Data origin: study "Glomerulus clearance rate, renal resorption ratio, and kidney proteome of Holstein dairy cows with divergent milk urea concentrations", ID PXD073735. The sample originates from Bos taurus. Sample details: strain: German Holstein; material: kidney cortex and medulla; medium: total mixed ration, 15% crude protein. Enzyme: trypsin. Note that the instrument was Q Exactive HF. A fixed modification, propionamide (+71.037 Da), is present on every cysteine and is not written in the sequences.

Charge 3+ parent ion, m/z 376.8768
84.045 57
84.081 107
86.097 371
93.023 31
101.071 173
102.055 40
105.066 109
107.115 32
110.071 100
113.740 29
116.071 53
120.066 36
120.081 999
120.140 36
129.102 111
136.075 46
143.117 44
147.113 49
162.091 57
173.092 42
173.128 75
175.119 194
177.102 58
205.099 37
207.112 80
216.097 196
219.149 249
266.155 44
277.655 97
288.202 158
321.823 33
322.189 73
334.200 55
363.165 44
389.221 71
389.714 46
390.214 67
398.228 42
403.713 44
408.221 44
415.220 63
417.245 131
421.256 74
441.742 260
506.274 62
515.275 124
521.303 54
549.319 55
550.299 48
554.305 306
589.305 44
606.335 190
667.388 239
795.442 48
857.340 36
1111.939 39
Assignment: VFSQLHELR, very high
Modifications: none
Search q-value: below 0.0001
From protein: WD repeat-containing protein 81 (WDR81, A0A3S5ZPK5)
Residues: 1437-1445
Species: Bos taurus
Assigned peaks:
immonium F	120.081
immonium L/I	86.097
y4	554.305
y7(2+)	441.742
a2	219.149
y5	667.388
int(SQ)	216.097
y1	175.119
immonium Q	101.071
y2	288.202
y3	417.245
y8(2+)	515.275
immonium H	110.071
y4(2+)	277.655
y6-H2O(2+)	389.221
y8-H2O(2+)	506.274
immonium E-H2O	84.045
y5(2+)	334.200
y6	795.442
y6-NH3(2+)	389.714
int(FSQ)	363.165
y6(2+)	398.228
immonium E	102.055